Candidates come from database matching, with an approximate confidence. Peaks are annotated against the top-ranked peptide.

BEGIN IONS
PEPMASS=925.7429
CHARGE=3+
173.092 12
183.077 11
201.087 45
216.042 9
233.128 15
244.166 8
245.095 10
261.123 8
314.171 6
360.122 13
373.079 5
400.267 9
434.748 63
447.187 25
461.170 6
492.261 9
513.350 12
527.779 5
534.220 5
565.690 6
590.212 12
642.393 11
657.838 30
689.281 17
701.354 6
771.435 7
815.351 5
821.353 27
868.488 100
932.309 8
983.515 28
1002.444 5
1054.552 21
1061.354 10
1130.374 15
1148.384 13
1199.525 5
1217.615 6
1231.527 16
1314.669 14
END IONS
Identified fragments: 173.092 [a2], 183.077 [b2-H2O], 201.087 [b2], 216.042 [imm Y(ph)], 233.128 [internal PY-CO], 244.166 [y2], 245.095 [internal PM(ox)], 261.123 [internal PY], 314.171 [b3], 360.122 [internal PM(ox)D], 373.079 [internal Y(ph)E], 400.267 [y3], 434.748 [y7++], 447.187 [internal PYAD], 461.170 [internal PM(ox)DT], 492.261 [y8++], 513.350 [y4], 527.779 [y9++], 590.212 [internal PM(ox)DTE], 642.393 [y5], 657.838 [y11++], 689.281 [internal PM(ox)DTEV], 701.354 [y12++], 771.435 [y6], 821.353 [y20+++], 868.488 [y7], 983.515 [y8], 1002.444 [b9], 1054.552 [y9], 1199.525 [y20-CH4SO++], 1217.615 [y10], 1231.527 [y20++], 1314.669 [y11]
Possible peptides: {"EALPM(ox)DTEVY(ph)ESPYADPEEIRPK": "65%", "EALPM(ox)DTEVYES(ph)PYADPEEIRPK": "20%", "EALPM(ox)DT(ph)EVYESPYADPEEIRPK": "10%"}

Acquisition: Reanalysis of public phosphoproteomics data to estimate false localisation rate of phosphosites using a non-modifiable decoy amino acid (alanine, leucine, glycine, glutamate, aspartate, proline). These runs are a synthetic phosphopeptide library dataset with known phosphosites, used as an answer key to compare decoy-based, model-based and answer-key FLR estimates across search pipelines. Sample conditions: run type: standard; material: synthetic phosphopeptide library; library pool: 2. Origin: chemical peptide synthesis.